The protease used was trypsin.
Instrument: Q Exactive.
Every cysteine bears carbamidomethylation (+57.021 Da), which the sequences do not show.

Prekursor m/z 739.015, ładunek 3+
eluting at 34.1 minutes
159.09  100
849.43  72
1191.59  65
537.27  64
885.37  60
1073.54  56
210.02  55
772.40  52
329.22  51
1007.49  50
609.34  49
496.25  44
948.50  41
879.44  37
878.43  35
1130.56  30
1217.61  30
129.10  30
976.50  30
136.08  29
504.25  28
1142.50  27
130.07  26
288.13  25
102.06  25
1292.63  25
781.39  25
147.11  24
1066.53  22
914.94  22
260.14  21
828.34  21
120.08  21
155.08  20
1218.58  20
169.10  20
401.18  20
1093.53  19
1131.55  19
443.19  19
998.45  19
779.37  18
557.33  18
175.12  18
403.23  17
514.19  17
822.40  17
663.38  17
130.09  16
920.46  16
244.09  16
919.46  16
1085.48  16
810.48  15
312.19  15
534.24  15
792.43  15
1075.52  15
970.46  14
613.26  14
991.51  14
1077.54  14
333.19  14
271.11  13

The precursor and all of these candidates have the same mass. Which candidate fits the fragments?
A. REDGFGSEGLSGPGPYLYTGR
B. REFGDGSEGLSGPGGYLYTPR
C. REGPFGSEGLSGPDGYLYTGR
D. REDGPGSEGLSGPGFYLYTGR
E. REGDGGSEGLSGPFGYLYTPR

Best fit: D

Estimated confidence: high, 99%
Annotated peaks: 102.06 immonium E | 120.08 immonium F | 136.08 immonium Y | 175.12 y1 | 333.19 y3 | 401.18 b3 | 443.19 b9²⁺ | 496.25 y4 | 534.24 b11-H2O²⁺ | 537.27 y9²⁺ | 609.34 y5 | 772.40 y6 | 822.40 y16-NH3²⁺ | 828.34 b8 | 879.44 y17²⁺ | 885.37 b9 | 919.46 y7 | 920.46 y7 iso1 | 970.46 a10 | 976.50 y8 | 998.45 b10 | 1073.54 y9 | 1085.48 b11 | 1130.56 y10 | 1142.50 b12 | 1217.61 y11